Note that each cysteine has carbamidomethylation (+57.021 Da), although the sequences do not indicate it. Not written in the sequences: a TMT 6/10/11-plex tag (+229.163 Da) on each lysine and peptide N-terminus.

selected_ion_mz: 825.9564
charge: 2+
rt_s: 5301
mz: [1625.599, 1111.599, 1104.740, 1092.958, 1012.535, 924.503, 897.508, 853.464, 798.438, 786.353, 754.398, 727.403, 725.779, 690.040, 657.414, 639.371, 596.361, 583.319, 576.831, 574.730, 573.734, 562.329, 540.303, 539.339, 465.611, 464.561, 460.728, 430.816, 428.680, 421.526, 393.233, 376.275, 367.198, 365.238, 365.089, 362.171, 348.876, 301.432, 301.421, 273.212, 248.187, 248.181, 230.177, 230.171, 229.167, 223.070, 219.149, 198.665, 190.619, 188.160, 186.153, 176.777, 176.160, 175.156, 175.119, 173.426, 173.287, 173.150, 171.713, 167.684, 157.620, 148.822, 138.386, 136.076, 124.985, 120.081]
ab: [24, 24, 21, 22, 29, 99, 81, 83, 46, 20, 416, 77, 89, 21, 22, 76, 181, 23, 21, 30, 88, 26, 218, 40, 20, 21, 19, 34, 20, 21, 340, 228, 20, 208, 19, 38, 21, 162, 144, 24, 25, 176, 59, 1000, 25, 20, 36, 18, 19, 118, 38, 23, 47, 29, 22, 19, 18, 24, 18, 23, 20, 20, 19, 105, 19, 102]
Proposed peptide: YFVDVAMGYK, high, 99%
PTMs: only the fixed ones
Calculated monoisotopic mass: 1649.8893 Da
Error: +5.4 ppm
Bond coverage: 9 of 9
Protein match: Tryptophan 5-hydroxylase 2 (Tph2, Q8CGV2)
Protein's organism: Mus musculus
Residues whose order the peaks leave open: none
Assignments: 120.081 is imm(F); 136.076 is imm(Y); 230.171 is cleaved tag; 362.171 is int. FVD; 365.238 is a1; 376.275 is y1; 393.233 is b1; 539.339 is y2; 540.303 is b2; 596.361 is y3; 639.371 is b3; 727.403 is y4; 754.398 is b4; 798.438 is y5; 853.464 is b5; 897.508 is y6; 924.503 is b6; 1012.535 is y7; 1111.599 is y8

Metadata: Organism: Mus musculus. Sample conditions: run type: fraction series; material: hippocampus; time: 12 months of age; extract: RIPA-insoluble fraction (8 M urea, 2% SDS); tmt mix: wild type and N40K transgenic; fraction: 33. The enzyme used for digestion was trypsin. Acquisition details: instrument Q Exactive HF, fragmentation HCD.